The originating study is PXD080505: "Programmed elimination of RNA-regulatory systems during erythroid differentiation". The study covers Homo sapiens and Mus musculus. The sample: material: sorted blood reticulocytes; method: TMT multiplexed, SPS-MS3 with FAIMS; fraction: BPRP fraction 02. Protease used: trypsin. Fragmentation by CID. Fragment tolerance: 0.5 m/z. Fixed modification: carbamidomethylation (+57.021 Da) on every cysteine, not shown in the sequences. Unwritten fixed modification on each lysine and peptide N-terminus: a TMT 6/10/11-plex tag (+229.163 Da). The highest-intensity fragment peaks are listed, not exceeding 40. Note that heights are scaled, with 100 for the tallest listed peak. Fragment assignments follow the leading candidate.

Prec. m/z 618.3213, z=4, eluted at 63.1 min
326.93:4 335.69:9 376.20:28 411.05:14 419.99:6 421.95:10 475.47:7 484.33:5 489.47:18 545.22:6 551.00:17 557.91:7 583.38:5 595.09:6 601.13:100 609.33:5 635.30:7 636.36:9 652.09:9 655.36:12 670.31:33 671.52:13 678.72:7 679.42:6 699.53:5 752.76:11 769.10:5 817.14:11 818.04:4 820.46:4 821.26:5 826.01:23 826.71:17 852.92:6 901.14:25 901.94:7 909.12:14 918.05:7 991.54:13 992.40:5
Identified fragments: 376.20 = y1 +K; 489.47 = y2 +I; 636.36 = y3 +F; 635.30 = y9^2+; 752.76 = y11^2+ +FS; 901.14 = y14^2+ +PAE; 670.31 = b4; 335.69 = b4^2+; 484.33 = b7^2+ +PAE; 557.91 = b8^2+ +F; 601.13 = b9^2+ +S; 826.01 = b13^2+; 918.05 = b15^2+ +PS; 991.54 = b16^2+ +F; 909.12 = b15-H2O^2+; 817.14 = y12^2+ or b13-H2O^2+
Match: SHSEPAEFSAQLDPSFIK and a sodium ion in place of a proton (+21.982 Da), position not fixed by the fragments (prob. 0.90)
Organism: Mus musculus
Neutral mass: 2469.256 Da